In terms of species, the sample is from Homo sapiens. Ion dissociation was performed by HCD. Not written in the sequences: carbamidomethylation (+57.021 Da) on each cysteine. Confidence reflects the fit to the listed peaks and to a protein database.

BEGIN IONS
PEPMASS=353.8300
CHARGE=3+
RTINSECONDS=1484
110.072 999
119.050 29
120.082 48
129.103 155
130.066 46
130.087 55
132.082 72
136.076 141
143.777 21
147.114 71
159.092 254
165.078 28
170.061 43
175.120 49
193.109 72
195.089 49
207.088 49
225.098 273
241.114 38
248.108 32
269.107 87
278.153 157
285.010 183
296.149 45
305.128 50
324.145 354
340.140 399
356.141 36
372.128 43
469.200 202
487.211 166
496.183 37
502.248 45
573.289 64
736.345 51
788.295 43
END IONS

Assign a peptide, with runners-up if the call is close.
HWYASHMK [90%]

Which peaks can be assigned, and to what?
- immonium H, 110.072
- y1-H2O, 129.103
- y1-NH3, 130.087
- immonium Y, 136.076
- y1, 147.114
- immonium W, 159.092
- int SH-H2O, 207.088
- int SH, 225.098
- int HM-CO, 241.114
- int HM, 269.107
- y2, 278.153
- a2, 296.149
- b2, 324.145
- int SHM, 356.141
- b3-H2O, 469.200
- b3, 487.211
- y4, 502.248
- y5, 573.289
- y6, 736.345

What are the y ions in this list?
y1, y2, y4, y5 and y6.

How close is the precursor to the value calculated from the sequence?
m/z calculated: 353.8325. Resulting error: -7.0 ppm.

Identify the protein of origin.
Prostaglandin E2 receptor EP3 subtype (PTGER3, P43115), residues 163 to 170.